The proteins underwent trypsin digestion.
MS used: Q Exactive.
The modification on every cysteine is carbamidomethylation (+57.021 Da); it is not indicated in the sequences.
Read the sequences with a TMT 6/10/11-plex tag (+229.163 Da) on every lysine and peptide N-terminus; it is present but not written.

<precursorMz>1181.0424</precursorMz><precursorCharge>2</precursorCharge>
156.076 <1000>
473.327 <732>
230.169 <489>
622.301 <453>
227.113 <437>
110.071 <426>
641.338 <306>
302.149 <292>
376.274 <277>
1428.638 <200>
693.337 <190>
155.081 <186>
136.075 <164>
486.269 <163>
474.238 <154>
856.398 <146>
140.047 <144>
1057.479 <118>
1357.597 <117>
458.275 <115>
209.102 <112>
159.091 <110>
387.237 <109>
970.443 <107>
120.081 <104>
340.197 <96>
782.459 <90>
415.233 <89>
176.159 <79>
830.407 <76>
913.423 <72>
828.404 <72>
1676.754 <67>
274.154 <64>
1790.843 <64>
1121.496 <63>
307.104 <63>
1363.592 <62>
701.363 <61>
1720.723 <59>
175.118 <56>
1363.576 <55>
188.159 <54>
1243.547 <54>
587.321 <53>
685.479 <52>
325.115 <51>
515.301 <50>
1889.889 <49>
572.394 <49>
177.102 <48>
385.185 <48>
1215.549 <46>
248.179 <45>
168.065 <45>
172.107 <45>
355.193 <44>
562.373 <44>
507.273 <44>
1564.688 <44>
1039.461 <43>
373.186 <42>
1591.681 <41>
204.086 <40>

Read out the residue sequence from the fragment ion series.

Given a precursor m/z of 1181.0424 and a charge of 2+, the neutral mass equals 2360.070 Da.

Here is the y series, read from the C-terminus and starting from water plus a proton (19.018):
y1 156.076: +137.058 = H
y2 227.113: +71.037 = A
y3 340.197: +113.084 = L/I
y? 641.338: +301.141 = a stretch of undetermined residues
From the final y ion to the whole peptide (MH+): 1719.74 = a stretch of undetermined residues

b ladder from the N-terminus, baseline proton = 1.007:
b? 507.273: +506.266 = a gap that could be N + Y, after taking off the terminal +229.16
b? 622.301: +115.028 = D
b? 693.337: +71.036 = A
b? 856.398: +163.061 = Y
b? 913.423: +57.025 = G
b? 970.443: +57.020 = G
b? 1057.479: +87.036 = S
b? 1243.547: +186.068 = W
b? 1357.597: +114.050 = N
b? 1428.638: +71.041 = A

The complement of y 641.338 lies 292.11 from b 1428.638: a gap that could be E + Y

Reading, N- to C-terminus: [506.266 Da]DAYGGSWNA[292.11 Da][301.141 Da]LAH (unresolved stretches are given as masses). Each L may be isoleucine.

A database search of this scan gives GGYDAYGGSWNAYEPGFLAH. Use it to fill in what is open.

Gap 506.266 -> (+229.16)-GGY (506.269)
Gap 292.11 -> YE (292.106)
Gap 301.141 -> PGF (301.143)
The peptide's calculated mass is 2360.070 Da.

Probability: 0.99
What each peak is: 110.071 (H immonium), 120.081 (F immonium), 136.075 (Y immonium), 155.081 (internal PG), 156.076 (y1), 159.091 (W immonium), 209.102 (y2-H2O), 227.113 (y2), 230.169 (intact tag), 302.149 (internal PGF), 340.197 (y3), 415.233 (internal PGFL), 486.269 (internal PGFLA), 507.273 (b3), 622.301 (b4), 641.338 (y6), 693.337 (b5), 828.404 (a6), 856.398 (b6), 913.423 (b7), 970.443 (b8), 1039.461 (b9-H2O), 1057.479 (b9), 1243.547 (b10), 1357.597 (b11), 1428.638 (b12), 1591.681 (b13), 1720.723 (b14)